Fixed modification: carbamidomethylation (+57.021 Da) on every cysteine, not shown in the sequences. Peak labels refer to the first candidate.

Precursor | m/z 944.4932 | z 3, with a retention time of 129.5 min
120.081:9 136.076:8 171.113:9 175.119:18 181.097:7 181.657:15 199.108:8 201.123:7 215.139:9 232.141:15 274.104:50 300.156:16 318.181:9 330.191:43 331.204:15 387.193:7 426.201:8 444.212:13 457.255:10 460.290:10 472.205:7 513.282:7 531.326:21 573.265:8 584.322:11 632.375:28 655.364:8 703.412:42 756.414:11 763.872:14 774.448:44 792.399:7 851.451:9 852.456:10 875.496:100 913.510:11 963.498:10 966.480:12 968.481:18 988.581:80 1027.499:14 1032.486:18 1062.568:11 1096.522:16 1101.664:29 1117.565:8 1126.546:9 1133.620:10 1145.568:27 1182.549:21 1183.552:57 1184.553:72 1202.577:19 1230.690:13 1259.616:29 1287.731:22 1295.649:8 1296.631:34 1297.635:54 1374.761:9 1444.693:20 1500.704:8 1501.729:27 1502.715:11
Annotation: {"y1": 175.119, "y4": 460.290, "y5": 531.326, "y6": 632.375, "y7": 703.412, "y8": 774.448, "y9": 875.496, "y10": 988.581, "y11": 1101.664, "y13": 1287.731, "y14": 1374.761, "b4": 513.282, "b5": 584.322, "b6": 655.364, "b7": 756.414, "b9": 1032.486, "b10": 1145.568, "b11": 1202.577, "b12": 1259.616, "b9-CH4SO": 968.481, "b15-H2O^2": 763.872, "internal LG": 171.113, "internal PT-H2O": 181.097, "internal PT": 199.108, "internal IT": 215.139, "internal ELG": 300.156, "internal PTSGE": 472.205, "immonium Y": 136.076}
Putative peptide: YVIHAATM[Oxidation]ELGGPTSGEIITAATAATLR
Reliability: 0.99
Could also be: none in contention
Mods: oxidation on M8
Formula: C123H203N33O41S
Explained intensity: 49%
Bond coverage: 19 of 27
Species: Mycobacterium tuberculosis
Observed mass: 2830.458 Da
Order not shown by the fragments: Y1-H4, M8-E9, P13-T14, G16-E17, A25-L27
Probable second peptide in the scan: TGDLGFLSEDEMFIVGR (2+, m/z 943.46): y2 232.141, b3 274.104, b5 444.212, y7 851.451, y8 966.480, y10 1182.549

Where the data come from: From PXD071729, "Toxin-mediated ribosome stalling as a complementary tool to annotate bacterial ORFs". The biological source of the sample is Mycobacterium tuberculosis H37Rv. The proteins underwent trypsin digestion. Spectra from Orbitrap Eclipse.